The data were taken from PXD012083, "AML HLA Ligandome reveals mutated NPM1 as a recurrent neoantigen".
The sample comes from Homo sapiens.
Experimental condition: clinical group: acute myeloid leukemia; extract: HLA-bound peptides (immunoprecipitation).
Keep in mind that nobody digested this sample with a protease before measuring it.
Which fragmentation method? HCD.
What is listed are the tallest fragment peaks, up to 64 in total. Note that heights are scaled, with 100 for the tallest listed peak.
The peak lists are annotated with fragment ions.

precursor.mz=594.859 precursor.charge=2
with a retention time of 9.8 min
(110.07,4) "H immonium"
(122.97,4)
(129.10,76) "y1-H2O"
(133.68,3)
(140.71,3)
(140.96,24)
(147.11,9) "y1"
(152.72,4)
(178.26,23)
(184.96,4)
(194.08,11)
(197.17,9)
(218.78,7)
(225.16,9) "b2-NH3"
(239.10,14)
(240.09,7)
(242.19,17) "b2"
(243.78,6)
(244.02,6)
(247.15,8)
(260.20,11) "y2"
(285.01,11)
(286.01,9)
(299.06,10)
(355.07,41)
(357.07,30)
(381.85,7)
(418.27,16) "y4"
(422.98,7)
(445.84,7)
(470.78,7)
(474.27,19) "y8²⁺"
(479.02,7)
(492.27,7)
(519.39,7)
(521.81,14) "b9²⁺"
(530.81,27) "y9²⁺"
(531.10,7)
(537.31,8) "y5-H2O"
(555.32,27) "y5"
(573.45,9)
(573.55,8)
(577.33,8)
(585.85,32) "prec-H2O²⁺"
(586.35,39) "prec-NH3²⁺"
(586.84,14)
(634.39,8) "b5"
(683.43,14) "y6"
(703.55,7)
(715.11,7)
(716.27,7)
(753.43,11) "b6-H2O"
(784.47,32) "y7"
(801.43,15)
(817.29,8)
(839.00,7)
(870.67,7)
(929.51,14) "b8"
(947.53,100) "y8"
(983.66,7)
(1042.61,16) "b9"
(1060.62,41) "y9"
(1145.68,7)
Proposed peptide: KLYTKHGTLK
Probability correct: 0.99
Modifications: none | Explained intensity: 58% | Backbone bonds with an ion: 8 of 9